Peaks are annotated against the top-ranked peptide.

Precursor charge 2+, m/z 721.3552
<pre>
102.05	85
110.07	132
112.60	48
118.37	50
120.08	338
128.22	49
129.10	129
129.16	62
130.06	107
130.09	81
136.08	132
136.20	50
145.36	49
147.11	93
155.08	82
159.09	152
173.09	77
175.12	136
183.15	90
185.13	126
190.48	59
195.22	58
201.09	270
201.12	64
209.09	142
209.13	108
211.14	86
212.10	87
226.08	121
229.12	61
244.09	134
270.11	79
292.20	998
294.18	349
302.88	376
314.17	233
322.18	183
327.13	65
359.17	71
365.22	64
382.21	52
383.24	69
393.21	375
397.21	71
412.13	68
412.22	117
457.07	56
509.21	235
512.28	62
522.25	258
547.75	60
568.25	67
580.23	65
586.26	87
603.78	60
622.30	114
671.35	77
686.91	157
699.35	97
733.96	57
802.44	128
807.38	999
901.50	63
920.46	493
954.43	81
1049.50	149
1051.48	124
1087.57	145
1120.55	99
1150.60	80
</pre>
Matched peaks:
102.05 imm(E)
175.12 y1
209.09 b2
294.18 a3
314.17 internal IAE
322.18 b3
365.22 a4
393.21 b4
509.21 y4
522.25 b5
622.30 y5
807.38 y7
920.46 y8
1049.50 y9
1120.55 y10
Peptide candidates:
* [Gln->pyro-Glu]-QPIAEIGQIC[Carbamidomethyl]SSR | 99%
Modifications: cyclisation to pyroglutamate on the N-terminus and carbamidomethylation on C10; Chemical formula: C60H100N18O21S; Calculated mass: 1440.7031 Da; Error: -5.0 ppm; Cleavages seen: 8 of 12

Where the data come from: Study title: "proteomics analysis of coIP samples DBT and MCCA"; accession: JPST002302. The biological source of the sample is Mus musculus. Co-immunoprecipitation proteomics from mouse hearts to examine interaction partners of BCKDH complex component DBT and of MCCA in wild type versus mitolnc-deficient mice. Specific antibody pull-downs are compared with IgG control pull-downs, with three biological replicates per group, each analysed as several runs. Digested with trypsin. Precursors were fragmented using HCD; instrument: Q Exactive.